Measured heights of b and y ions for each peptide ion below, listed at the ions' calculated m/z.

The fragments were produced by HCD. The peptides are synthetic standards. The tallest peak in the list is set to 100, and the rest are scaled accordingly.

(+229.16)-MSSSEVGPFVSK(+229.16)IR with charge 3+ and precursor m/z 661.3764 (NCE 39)
175.119 65 y1
288.203 8 y2
323.234 2 y3^2+
361.211 34 b1
366.750 9 y4^2+
416.284 8 y5^2+
448.243 20 b2
535.275 16 b3
538.345 49 y7^2+
566.856 52 y8^2+
616.390 42 y9^2+
622.307 31 b4
645.461 5 y3
680.911 7 y10^2+
724.427 6 y11^2+
732.493 23 y4
751.349 100 b5
767.943 11 y12^2+
811.459 30 y13^2+
831.561 14 y5
847.963 8 b12^2+
850.418 26 b6
904.505 18 b13^2+
907.439 45 b7
978.630 10 y6
1075.682 19 y7
1132.704 33 y8
1151.560 5 b9
1231.772 7 y9
1250.629 2 b10
1360.815 2 y10
1447.847 4 y11

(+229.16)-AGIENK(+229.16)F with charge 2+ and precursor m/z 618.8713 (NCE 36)
166.086 5 y1
301.207 48 b1
358.229 44 b2
471.313 47 b3
523.344 32 y2
536.332 43 b6^2+
600.355 72 b4
637.387 63 y3
714.398 40 b5
766.430 71 y4
879.514 20 y5
936.535 100 y6

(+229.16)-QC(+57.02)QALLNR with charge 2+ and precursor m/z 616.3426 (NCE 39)
175.119 100 y1
289.162 15 y2
358.229 53 b1
402.246 13 y3
515.330 9 y4
518.259 18 b2
586.367 11 y5
646.318 35 b3
714.426 9 y6
717.355 67 b4
830.439 50 b5
874.456 24 y7
943.523 14 b6
1057.566 14 b7

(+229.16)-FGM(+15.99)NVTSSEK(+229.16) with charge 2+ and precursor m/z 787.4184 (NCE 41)
376.276 100 y1
377.239 68 b1
434.260 67 b2
505.318 38 y2
581.295 6 b3
592.350 52 y3
679.382 84 y4
695.338 10 b4
780.430 74 y5
794.407 5 b5
879.498 19 y6
895.455 1 b6
982.487 1 b7
993.541 22 y7
1197.598 2 y9
1198.561 2 b9

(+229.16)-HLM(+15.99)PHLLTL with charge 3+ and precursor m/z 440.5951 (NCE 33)
132.102 15 y1
233.150 19 y2
240.660 2 b2^2+
314.178 10 b3^2+
362.704 2 b4^2+
367.229 12 b1
431.234 100 b5^2+
480.313 11 b2
487.776 30 b6^2+
544.318 9 b7^2+
627.349 30 b3
861.460 3 b5

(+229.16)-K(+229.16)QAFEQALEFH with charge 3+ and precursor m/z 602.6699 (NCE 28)
156.077 100 y1
294.218 2 b1^2+
303.145 41 y2
358.247 3 b2^2+
393.766 5 b3^2+
432.188 5 y3
467.300 4 b4^2+
531.821 8 b5^2+
545.272 2 y4
595.850 22 b6^2+
631.369 48 b7^2+
687.911 29 b8^2+
752.432 74 b9^2+
825.966 22 b10^2+

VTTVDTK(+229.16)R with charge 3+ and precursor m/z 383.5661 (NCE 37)
175.119 100 y1
201.123 27 b2
266.692 6 y2^2+
317.216 91 y3^2+
374.729 20 y4^2+
424.264 32 y5^2+
474.787 91 y6^2+
525.311 96 y7^2+
748.451 14 y4
847.520 8 y5

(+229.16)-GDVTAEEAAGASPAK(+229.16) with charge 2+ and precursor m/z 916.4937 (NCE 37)
287.192 8 b1
376.276 53 y1
402.219 92 b2
447.313 6 y2
501.287 34 b3
544.366 100 y3
602.335 39 b4
631.398 48 y4
673.372 31 b5
702.435 13 y5
759.456 37 y6
802.414 42 b6
830.493 26 y7
901.530 24 y8
931.457 49 b7
1002.494 39 b8
1030.573 13 y9
1073.531 27 b9
1130.553 23 b10
1159.616 9 y10
1201.590 21 b11
1230.653 8 y11
1288.622 17 b12
1331.700 8 y12
1430.769 5 y13
1456.712 3 b14

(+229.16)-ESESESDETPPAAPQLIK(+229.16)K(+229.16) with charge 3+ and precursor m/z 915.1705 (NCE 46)
359.213 60 b1
376.276 50 y1
423.812 3 y3^2+
446.245 35 b2
480.355 6 y4^2+
544.384 4 y5^2+
575.287 81 b3
592.910 20 y6^2+
628.429 6 y7^2+
662.319 48 b4
712.474 6 y9^2+
733.534 40 y2
791.362 58 b5
846.618 16 y3
878.394 24 b6
959.702 9 y4
993.421 100 b7
1087.760 3 y5
1122.464 31 b8
1184.813 17 y6
1223.511 9 b9